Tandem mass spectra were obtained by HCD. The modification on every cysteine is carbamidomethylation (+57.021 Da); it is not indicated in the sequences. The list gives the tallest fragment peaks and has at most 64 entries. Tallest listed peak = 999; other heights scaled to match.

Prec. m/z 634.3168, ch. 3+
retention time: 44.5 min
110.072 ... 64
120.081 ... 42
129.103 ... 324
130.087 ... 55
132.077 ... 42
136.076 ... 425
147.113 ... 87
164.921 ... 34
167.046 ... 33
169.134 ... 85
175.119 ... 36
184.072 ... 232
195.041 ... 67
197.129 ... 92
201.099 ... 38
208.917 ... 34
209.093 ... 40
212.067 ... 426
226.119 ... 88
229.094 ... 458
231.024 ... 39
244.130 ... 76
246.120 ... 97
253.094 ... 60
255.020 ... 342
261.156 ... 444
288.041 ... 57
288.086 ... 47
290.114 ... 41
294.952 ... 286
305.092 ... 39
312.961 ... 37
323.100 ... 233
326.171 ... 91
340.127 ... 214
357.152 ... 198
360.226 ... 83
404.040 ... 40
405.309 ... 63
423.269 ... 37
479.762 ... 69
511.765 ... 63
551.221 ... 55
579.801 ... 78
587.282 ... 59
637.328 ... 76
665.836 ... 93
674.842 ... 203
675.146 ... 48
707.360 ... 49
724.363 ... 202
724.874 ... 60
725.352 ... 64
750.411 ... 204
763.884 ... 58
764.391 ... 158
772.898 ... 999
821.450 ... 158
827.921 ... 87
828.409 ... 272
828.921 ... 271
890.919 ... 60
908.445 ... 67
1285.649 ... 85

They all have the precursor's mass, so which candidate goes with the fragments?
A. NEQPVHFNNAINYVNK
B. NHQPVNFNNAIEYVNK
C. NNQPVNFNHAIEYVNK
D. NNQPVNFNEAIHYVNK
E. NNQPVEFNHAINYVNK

E: NNQPVEFNHAINYVNK.

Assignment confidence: 99%
Assigned peaks: 147.113 = y1, 261.156 = y2, 360.226 = y3, 637.328 = y5, 750.411 = y6, 821.450 = y7, 479.762 = y8^2, 674.842 = y11^2, 724.363 = y12^2, 772.898 = y13^2, 229.094 = b2, 357.152 = b3, 129.103 = y1-H2O, 130.087 = y1-NH3, 244.130 = y2-NH3, 665.836 = y11-H2O^2, 763.884 = y13-H2O^2, 764.391 = y13-NH3^2, 827.921 = y14-H2O^2, 828.409 = y14-NH3^2, 212.067 = b2-NH3, 340.127 = b3-NH3, 201.099 = a2, 169.134 = int(PV-CO), 197.129 = int(PV), 226.119 = int(QP), 326.171 = int(PVE), 587.282 = int(PVEFN), 110.072 = imm H, 120.081 = imm F, 136.076 = imm Y